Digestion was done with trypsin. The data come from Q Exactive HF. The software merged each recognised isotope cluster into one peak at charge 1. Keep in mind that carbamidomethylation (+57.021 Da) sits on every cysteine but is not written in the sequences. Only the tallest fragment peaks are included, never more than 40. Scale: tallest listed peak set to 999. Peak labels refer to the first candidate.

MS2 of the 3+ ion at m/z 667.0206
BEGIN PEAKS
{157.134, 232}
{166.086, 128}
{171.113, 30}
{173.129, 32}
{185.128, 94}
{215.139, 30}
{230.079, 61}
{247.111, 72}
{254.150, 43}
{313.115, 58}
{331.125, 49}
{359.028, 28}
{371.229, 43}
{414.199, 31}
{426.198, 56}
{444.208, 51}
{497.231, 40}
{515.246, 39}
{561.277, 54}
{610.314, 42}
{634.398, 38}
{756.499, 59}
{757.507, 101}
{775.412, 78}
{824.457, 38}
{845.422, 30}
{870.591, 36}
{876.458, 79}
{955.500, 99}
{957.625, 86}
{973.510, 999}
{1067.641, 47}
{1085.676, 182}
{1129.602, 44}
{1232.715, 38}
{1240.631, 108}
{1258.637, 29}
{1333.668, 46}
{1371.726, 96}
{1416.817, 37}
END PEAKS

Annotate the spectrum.
157.134 a2, 185.128 b2, 215.139 internal-TI, 230.079 internal-ND, 254.150 internal-GVP, 313.115 internal-NDT-H2O, 331.125 internal-NDT, 414.199 b4, 444.208 internal-LNDT, 497.231 b5-H2O, 515.246 b5, 561.277 y4, 610.314 b6-H2O, 775.412 y6, 876.458 y7, 955.500 y8-H2O, 973.510 y8, 1129.602 y10, 1240.631 y11-H2O, 1258.637 y11, 1371.726 y12

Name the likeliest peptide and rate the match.
ALNDTIIT[+27.9949]GVPTTINYHK, good